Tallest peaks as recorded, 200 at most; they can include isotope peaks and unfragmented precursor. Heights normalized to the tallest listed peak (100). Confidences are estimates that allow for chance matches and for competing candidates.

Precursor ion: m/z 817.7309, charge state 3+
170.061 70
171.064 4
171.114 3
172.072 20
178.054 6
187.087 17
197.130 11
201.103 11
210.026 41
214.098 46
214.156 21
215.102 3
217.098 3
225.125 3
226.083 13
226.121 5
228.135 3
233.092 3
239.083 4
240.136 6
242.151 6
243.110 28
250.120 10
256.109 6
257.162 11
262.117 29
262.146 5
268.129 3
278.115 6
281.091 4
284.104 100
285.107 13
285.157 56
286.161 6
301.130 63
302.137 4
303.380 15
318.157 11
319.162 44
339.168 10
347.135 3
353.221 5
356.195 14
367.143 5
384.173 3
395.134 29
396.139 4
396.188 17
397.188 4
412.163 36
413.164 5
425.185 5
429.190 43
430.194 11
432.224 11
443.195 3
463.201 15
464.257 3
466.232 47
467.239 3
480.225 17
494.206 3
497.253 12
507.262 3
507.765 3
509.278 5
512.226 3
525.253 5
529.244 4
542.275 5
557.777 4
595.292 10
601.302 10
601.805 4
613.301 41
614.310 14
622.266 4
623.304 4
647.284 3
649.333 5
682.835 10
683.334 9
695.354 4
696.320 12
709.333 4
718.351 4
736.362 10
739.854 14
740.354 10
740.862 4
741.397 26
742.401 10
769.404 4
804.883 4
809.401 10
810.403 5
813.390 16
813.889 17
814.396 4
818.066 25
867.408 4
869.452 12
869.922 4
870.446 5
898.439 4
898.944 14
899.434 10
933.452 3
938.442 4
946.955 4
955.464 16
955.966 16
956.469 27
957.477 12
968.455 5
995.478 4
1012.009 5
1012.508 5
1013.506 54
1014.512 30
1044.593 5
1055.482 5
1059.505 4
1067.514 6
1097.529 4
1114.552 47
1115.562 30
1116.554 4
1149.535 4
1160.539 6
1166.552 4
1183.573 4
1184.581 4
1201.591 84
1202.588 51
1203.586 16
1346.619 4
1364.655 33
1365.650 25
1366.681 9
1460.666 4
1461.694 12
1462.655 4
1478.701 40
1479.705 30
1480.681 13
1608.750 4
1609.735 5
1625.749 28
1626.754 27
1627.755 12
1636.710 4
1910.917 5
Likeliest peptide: WNQINGLFNYSTGSQKFFGDK (99%)
Modifications: none
Cleavages seen: 16 of 20
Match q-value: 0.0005
Measured neutral mass: 2450.171 Da
Residues whose order the peaks leave open: W1-N2, G13-S14, G19-K21
Peak identities: 319.162 y_3+ | 466.232 y_4+ | 613.301 y_5+ | 741.397 y_6+ | 869.452 y_7+ | 1013.506 y_9+ | 507.262 y_9++ | 1114.552 y_10+ | 557.777 y_10++ | 1201.591 y_11+ | 601.302 y_11++ | 1364.655 y_12+ | 682.835 y_12++ | 1478.701 y_13+ | 739.854 y_13++ | 1625.749 y_14+ | 813.390 y_14++ | 869.922 y_15++ | 898.439 y_16++ | 955.464 y_17++ | 1012.009 y_18++ | 301.130 b_2+ | 429.190 b_3+ | 542.275 b_4+ | 595.292 y_5-H2O+ | 1097.529 y_10-NH3+ | 1183.573 y_11-H2O+ | 1460.666 y_13-H2O+ | 1461.694 y_13-NH3+ | 1608.750 y_14-NH3+ | 804.883 y_14-NH3++ | 946.955 y_17-NH3++ | 1067.514 y_19-NH3++ | 284.104 b_2-NH3+ | 412.163 b_3-NH3+ | 525.253 b_4-NH3+ | 696.320 b_6-NH3+ | 809.401 b_7-NH3+ | 171.114 int. GL | 172.072 int. NG | 214.156 int. QI-CO | 228.135 int. IN | 242.151 int. QI | 243.110 int. NQ | 250.120 int. NY-CO | 257.162 int. QK | 262.117 int. FN | 278.115 int. NY | 285.157 int. ING | 356.195 int. NQI | 425.185 int. FNY | 432.224 int. NGLF | 285.107 b_2-NH3+ isotope | 286.161 int. ING isotope | 302.137 b_2+ isotope | 413.164 b_3-NH3+ isotope | 430.194 b_3+ isotope | 467.239 y_4+ isotope | 507.765 y_9++ isotope | 601.805 y_11++ isotope | 614.310 y_5+ isotope | 683.334 y_12++ isotope | 740.354 y_13++ isotope | 740.862 y_13++ 2nd isotope | 742.401 y_6+ isotope | 810.403 b_7-NH3+ isotope | 813.889 y_14++ isotope | 814.396 y_14++ 2nd isotope | 955.966 y_17++ isotope | 956.469 y_17++ 2nd isotope | 1012.508 y_18++ isotope | 1014.512 y_9+ isotope | 1115.562 y_10+ isotope | 1184.581 y_11-H2O+ isotope | 1202.588 y_11+ isotope | 1203.586 y_11+ 2nd isotope | 1365.650 y_12+ isotope | 1479.705 y_13+ isotope | 1626.754 y_14+ isotope | 1627.755 y_14+ 2nd isotope

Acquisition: The digest was prepared with trypsin. The instrument in this experiment was Q Exactive HF; ions were fragmented by HCD.